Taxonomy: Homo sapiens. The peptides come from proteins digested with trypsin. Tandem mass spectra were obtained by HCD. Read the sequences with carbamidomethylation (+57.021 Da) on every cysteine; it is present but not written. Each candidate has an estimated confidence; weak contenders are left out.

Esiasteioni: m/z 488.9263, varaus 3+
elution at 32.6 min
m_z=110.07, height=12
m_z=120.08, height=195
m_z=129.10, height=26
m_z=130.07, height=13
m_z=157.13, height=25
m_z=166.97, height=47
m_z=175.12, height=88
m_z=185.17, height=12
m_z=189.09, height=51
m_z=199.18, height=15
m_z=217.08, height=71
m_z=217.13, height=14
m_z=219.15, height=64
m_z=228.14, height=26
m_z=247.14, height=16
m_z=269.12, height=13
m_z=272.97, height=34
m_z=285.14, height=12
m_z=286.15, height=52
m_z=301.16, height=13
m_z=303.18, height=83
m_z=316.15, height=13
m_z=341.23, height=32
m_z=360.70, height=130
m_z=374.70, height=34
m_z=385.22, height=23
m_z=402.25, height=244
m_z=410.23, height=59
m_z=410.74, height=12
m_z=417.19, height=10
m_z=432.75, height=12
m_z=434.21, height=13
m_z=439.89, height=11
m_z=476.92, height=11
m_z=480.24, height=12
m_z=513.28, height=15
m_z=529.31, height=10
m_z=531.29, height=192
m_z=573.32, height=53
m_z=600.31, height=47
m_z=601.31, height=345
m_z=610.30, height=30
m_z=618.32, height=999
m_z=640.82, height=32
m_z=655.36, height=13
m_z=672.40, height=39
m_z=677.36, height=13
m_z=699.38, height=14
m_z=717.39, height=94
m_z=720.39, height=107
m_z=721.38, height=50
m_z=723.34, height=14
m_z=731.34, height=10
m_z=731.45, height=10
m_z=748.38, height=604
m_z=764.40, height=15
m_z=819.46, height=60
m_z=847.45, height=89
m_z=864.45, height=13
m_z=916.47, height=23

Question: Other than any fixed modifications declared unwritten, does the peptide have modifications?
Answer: No, none to report.

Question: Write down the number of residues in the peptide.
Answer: 12 amino acid residues.

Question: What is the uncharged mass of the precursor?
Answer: It is 1463.757 Da, since (m/z − 1.00728) × 3 gives that value.

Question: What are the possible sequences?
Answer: ALRMEFVSEVQR
Probability correct: 0.99

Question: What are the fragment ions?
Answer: 120.08 imm F, 157.13 a2, 175.12 y1, 189.09 SE-CO internal, 217.08 SE internal, 219.15 FV-CO internal, 228.14 VQ internal, 247.14 FV internal, 286.15 y2-NH3, 301.16 b5^2, 303.18 y2, 316.15 VSE internal, 341.23 b3, 374.70 b6^2, 385.22 y3-NH3, 402.25 y3, 417.19 RME internal, 513.28 y4-H2O, 531.29 y4, 573.32 a5, 600.31 y5-H2O, 601.31 b5, 618.32 y5, 640.82 y10^2, 699.38 y6-H2O, 717.39 y6, 720.39 a6, 748.38 b6, 819.46 a7, 847.45 b7, 864.45 y7, 916.47 b8-H2O

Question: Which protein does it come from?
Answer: Small ribosomal subunit protein mS26 (MRPS26, Q9BYN8), residues 69 to 80.

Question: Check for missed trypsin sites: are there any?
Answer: 1, on the C-terminal side of R3.